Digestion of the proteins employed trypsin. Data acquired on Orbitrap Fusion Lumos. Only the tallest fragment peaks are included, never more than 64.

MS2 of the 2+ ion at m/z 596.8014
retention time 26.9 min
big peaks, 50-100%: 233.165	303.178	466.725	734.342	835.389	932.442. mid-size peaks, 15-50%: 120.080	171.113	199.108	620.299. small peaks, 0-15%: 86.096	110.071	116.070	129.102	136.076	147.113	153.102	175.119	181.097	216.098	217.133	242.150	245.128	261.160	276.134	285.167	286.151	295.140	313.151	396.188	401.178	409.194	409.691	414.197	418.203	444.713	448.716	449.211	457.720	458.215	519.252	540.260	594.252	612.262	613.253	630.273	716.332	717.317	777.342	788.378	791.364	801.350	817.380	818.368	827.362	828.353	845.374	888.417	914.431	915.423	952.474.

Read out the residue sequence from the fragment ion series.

Given a precursor m/z of 596.8014 and a charge of 2+, the neutral mass equals 1191.588 Da.

y series read C-terminus first; origin at water plus a proton (19.018):
y1 175.119: +156.101 = R
y2 303.178: +128.059 = Q
y3 418.203: +115.025 = D
y4 519.252: +101.049 = T
y5 620.299: +101.047 = T
y6 734.342: +114.043 = N
y7 835.389: +101.047 = T
y8 932.442: +97.053 = P
End of the y ladder to MH+: 260.15 = maybe F + L/I; order not shown

So far the sequence reads (260.15 Da)PTNTTDQR, with masses in place of the unread parts.

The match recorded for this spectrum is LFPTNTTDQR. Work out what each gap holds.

The gap of 260.15 is LF, calculated 260.152.
Total: 1191.588 Da calculated, 1191.588 Da from the precursor.

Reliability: 99%
Ions assigned: 175.12 = y1 | 303.18 = y2 | 418.20 = y3 | 519.25 = y4 | 620.30 = y5 | 734.34 = y6 | 835.39 = y7 | 932.44 = y8 | 466.73 = y8²⁺ | 540.26 = y9²⁺ | 261.16 = b2 | 285.17 = y2-H2O | 286.15 = y2-NH3 | 401.18 = y3-NH3 | 716.33 = y6-H2O | 717.32 = y6-NH3 | 817.38 = y7-H2O | 818.37 = y7-NH3 | 409.19 = y7-H2O²⁺ | 914.43 = y8-H2O | 915.42 = y8-NH3 | 457.72 = y8-H2O²⁺ | 458.22 = y8-NH3²⁺ | 233.17 = a2 | 171.11 = internal PT-CO | 181.10 = internal PT-H2O | 199.11 = internal PT | 216.10 = internal TN | 217.13 = internal FP-CO | 245.13 = internal FP | 295.14 = internal PTN-H2O | 313.15 = internal PTN | 414.20 = internal PTNT | 630.27 = internal PTNTTD | 86.10 = L/I immonium | 120.08 = F immonium